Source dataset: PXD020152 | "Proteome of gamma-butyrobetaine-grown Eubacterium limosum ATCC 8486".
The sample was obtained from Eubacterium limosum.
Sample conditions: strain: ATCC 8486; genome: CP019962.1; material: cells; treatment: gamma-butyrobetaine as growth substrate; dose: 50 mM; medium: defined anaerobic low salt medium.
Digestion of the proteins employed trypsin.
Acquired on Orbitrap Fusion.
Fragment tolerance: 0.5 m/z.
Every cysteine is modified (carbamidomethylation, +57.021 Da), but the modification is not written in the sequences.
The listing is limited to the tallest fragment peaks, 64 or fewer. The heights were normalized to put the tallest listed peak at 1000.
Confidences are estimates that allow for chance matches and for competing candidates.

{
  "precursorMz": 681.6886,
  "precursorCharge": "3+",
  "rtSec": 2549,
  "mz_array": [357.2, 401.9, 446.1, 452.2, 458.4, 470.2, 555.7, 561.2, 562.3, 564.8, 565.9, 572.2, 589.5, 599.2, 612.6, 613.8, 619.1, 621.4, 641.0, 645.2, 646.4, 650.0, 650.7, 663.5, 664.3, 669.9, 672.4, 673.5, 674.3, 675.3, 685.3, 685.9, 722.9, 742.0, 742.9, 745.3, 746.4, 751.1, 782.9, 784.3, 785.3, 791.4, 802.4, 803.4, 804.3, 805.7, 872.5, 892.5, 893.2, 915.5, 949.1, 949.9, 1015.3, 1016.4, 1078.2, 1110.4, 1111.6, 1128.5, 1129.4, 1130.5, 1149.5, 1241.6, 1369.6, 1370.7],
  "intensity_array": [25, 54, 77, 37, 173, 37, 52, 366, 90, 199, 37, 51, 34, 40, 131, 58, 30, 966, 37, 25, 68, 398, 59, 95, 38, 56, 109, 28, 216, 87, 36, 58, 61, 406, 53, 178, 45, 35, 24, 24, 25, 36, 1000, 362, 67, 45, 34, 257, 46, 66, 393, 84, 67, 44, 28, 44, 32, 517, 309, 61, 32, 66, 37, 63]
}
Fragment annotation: y4 at 446.1, y5 +D at 561.2, y6 +L at 674.3, y7 +A at 745.3, y8 +G at 802.4, y9 +I at 915.5, y9^2 at 458.4, y11^2 +DL at 572.2, y14^2 +N(+0.98)AD at 722.9, b4 at 357.2, b5 +L at 470.2, b6 +E at 599.2, b10 at 1015.3, b11 +L at 1128.5, b11^2 at 564.8, b12 +I at 1241.6, b12^2 at 621.4, b13^2 +G at 650.0, b14 +A at 1369.6, b14^2 at 685.3, b15^2 +L at 742.0, b18^2 +DDA at 892.5, b19^2 +L at 949.1, y8-18 at 784.3, b5-18 at 452.2, b11-18^2 at 555.7, b12-18^2 or b12-17^2 at 612.6, y5+i at 562.3, y6+i at 675.3, y7+i at 746.4, y8+i at 803.4, b10+i at 1016.4, b11+i at 1129.4
Sequences that fit:
  VSIGLEN(+0.98)ADDLIGALDDALK (prob. 95%)
Modifications: deamidation on N7
Chemical formula: C88H147N21O34
Theoretical neutral mass: 2042.0419 Da
Intensity explained: 82%
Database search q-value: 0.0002
Measured neutral mass: 2042.044 Da
Stretches of unproven order: V1-G4, N7-D9, D17-A18